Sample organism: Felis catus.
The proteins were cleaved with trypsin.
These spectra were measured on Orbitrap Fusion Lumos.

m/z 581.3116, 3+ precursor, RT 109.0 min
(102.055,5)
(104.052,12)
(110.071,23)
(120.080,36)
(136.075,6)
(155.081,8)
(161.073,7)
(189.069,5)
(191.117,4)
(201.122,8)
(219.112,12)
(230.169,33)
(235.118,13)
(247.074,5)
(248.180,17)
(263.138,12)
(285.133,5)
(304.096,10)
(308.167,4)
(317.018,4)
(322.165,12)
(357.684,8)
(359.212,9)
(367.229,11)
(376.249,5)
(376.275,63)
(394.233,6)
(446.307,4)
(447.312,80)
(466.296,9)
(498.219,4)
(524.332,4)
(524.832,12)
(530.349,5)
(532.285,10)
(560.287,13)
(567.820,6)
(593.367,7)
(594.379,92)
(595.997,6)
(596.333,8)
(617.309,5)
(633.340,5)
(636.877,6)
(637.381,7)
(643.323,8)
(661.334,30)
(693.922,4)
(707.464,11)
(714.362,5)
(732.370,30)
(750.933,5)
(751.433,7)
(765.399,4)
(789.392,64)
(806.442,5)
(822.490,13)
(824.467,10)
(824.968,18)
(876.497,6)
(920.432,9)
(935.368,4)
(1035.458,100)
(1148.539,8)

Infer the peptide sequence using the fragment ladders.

For precursor m/z 581.3116 and charge 3+: neutral mass 1740.913 Da.

y ladder, read from the C-terminal end, beginning with water plus a proton (19.018):
y1 376.275: +357.257 = K(+229.16)
y2 447.312: +71.037 = A
y3 594.379: +147.067 = F
y4 707.464: +113.085 = L/I
y5 822.490: +115.026 = D
Mass difference, last y ion to MH+: 919.43 = unidentified residues

b series read N-terminus first; origin at a proton (1.007):
b1 359.212: +358.205 = E with the terminal +229.16
b3 560.287: +201.075 = a gap that could be N + S
b4 661.334: +101.047 = T
b5 732.370: +71.036 = A
b6 789.392: +57.022 = G
b7 920.432: +131.040 = M
b8 1035.458: +115.026 = D
b9 1148.539: +113.081 = L/I
Gap from the last b ion to MH+ - H2O: 575.37 = unidentified residues

That gives [TMT6plex]-E<201.075>TAGMDLFAK[TMT6plex]; these steps do not settle the rest. L stands for leucine or isoleucine, which have the same mass.

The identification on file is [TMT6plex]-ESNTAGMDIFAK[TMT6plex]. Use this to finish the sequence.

- SN: calculated 201.075, observed 201.075
The whole peptide comes to 1740.912 Da, against 1740.913 measured.

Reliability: very strong, 99%
Annotation: y1 376.275, y2 447.312, y3 594.379, y4 707.464, y5 822.490, b1 359.212, b3 560.287, b4 661.334, b5 732.370, b6 789.392, b7 920.432, b8 1035.458, b9 1148.539, b4-H2O 643.323, b5-H2O 714.362, a4 633.340, int. GM-CO 161.073, int. GM 189.069, int. FA-CO 191.117, int. FA 219.112, int. MD 247.074, int. GMD 304.096, imm. E 102.055, imm. M 104.052, imm. F 120.080, cleaved tag 230.169